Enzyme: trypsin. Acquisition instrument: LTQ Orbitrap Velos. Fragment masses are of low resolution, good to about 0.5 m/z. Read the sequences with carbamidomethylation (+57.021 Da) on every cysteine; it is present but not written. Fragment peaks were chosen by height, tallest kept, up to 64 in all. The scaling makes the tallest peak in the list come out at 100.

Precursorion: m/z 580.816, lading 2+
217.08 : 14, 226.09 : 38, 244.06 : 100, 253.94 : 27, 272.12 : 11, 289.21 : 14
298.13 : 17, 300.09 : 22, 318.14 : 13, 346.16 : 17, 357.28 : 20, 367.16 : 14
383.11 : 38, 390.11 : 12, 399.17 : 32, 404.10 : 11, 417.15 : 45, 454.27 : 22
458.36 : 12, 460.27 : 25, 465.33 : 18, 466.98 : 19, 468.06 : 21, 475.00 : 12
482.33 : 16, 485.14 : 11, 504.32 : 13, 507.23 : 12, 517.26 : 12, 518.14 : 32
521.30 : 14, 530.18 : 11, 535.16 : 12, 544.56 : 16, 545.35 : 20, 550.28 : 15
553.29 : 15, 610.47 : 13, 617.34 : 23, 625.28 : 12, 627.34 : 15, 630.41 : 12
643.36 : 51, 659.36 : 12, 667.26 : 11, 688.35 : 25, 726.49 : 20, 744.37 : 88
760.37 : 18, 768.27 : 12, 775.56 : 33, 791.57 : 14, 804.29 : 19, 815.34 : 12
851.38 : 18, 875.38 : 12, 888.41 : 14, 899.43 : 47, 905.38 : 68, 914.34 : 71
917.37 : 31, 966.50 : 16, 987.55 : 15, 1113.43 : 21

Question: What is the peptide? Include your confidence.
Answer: (ac)-SSTVTGQTIPK
Confidence in the match: 0.99

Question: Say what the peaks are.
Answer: 217.08 [b2]; 226.09 [y2-H2O]; 244.06 [y2]; 300.09 [b3-H2O]; 318.14 [b3]; 357.28 [y3]; 399.17 [b4-H2O]; 417.15 [b4]; 458.36 [y4]; 518.14 [b5]; 625.28 [y6-H2O]; 643.36 [y6]; 744.37 [y7]; 804.29 [b8]; 899.43 [b9-H2O]; 917.37 [b9]

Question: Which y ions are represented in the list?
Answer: y2, y3, y4, y6 and y7.

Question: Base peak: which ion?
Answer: For m/z 244.06, the assignment is y2: the last 2 residues (PK), charge 1+.

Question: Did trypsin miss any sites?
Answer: No site was missed.